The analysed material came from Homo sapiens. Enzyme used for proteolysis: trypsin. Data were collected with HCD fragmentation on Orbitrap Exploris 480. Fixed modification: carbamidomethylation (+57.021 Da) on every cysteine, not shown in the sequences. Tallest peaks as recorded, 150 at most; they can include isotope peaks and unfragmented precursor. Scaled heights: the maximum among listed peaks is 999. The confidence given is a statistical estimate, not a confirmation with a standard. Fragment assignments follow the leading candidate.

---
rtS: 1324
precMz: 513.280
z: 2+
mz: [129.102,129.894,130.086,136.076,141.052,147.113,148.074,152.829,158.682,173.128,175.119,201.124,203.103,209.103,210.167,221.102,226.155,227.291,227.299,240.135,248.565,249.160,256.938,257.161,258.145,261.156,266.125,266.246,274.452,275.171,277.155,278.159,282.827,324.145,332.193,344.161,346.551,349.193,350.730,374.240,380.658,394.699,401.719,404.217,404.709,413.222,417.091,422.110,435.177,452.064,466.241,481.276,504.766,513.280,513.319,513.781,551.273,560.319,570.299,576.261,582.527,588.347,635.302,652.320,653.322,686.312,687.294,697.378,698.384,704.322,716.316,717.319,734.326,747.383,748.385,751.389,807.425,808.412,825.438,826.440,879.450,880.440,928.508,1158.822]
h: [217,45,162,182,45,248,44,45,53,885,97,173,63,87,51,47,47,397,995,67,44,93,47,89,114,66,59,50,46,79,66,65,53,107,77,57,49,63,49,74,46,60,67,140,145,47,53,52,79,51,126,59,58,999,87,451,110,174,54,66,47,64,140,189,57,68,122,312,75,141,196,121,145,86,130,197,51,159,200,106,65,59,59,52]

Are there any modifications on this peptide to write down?
No modifications to list.

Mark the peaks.
y1 147.11
y2 275.17
y3 374.24
y4 560.32
y5 697.38
y5++ 349.19
y6 825.44
y6++ 413.22
b2 201.12
b4 466.24
b5 652.32
b6 751.39
b7 879.45
y1-H2O 129.10
y1-NH3 130.09
y2-H2O 257.16
y2-NH3 258.15
y6-NH3 808.41
y6-NH3++ 404.71
a2 173.13
prec-NH3++ 504.77
prec++ 513.28
internal QHWV 551.27
prec++ M+1 513.78
b5 M+1 653.32
y5 M+1 698.38
y6 M+1 826.44

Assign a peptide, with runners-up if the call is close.
SIQHWVQK
Estimated confidence: almost certain, 99%
Close rivals: n/a

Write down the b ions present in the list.
b2, b4, b5, b6 and b7.

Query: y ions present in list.
y1, y2, y3, y4, y5 and y6.

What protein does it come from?
Haptoglobin-related protein (HPR, P00739), residues 336 to 343.